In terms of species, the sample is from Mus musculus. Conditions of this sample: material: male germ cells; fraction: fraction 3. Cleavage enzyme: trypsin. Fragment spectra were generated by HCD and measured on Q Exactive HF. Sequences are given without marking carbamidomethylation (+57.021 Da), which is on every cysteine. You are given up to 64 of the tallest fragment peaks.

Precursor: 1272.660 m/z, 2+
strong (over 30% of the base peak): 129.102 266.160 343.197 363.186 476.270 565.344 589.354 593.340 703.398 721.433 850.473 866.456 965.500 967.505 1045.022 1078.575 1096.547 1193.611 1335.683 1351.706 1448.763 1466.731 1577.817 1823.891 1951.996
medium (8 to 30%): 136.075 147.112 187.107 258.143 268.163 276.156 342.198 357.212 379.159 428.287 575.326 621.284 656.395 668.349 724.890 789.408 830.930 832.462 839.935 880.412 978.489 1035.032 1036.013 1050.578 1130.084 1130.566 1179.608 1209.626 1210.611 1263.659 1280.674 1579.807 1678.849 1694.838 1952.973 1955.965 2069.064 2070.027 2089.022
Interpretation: VSVGIHKEDIDAAIETYNLLSEK, very strong, 99%
Elemental formula: C112H182N28O39; Calculated mass: 2543.3119 Da; Explained intensity: 92%; Bond coverage: 21 of 22; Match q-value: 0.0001; Source protein: Ribonucleoside-diphosphate reductase large subunit (Rrm1, P07742); Position in protein: 174-196; Protein's organism: Mus musculus; Observed mass: 2543.305 Da; Residues whose order the peaks leave open: V1-S2
Annotation: y1-H2O at 129.102 | immonium Y at 136.075 | y1 at 147.112 | b2 at 187.107 | y2-H2O at 258.143 | internal HK at 266.160 | b3-H2O at 268.163 | y2 at 276.156 | b4 at 343.197 | internal SVGI at 357.212 | y3 at 363.186 | internal TYN at 379.159 | y4 at 476.270 | a6 at 565.344 | b6-H2O at 575.326 | y5 at 589.354 | b6 at 593.340 | b13^2 at 668.349 | y6 at 703.398 | b7 at 721.433 | b14^2 at 724.890 | b15^2 at 789.408 | b16-H2O^2 at 830.930 | b8-H2O at 832.462 | b16^2 at 839.935 | b8 at 850.473 | y7 at 866.456 | b9 at 965.500 | y8 at 967.505 | b18^2 at 978.489 | b19^2 at 1035.032 | y18-H2O^2 at 1036.013 | y18^2 at 1045.022 | b10 at 1078.575 | y9 at 1096.547 | y20^2 at 1130.084 | y21^2 at 1179.608 | b11 at 1193.611 | y10 at 1209.626 | parent-H2O^2 at 1263.659 | y11 at 1280.674 | b13 at 1335.683 | y12 at 1351.706 | b14 at 1448.763 | y13 at 1466.731 | b15 at 1577.817 | y14 at 1579.807 | b16 at 1678.849 | y15 at 1694.838 | y16 at 1823.891 | y17 at 1951.996 | b18 at 1955.965 | b19 at 2069.064 | y18 at 2089.022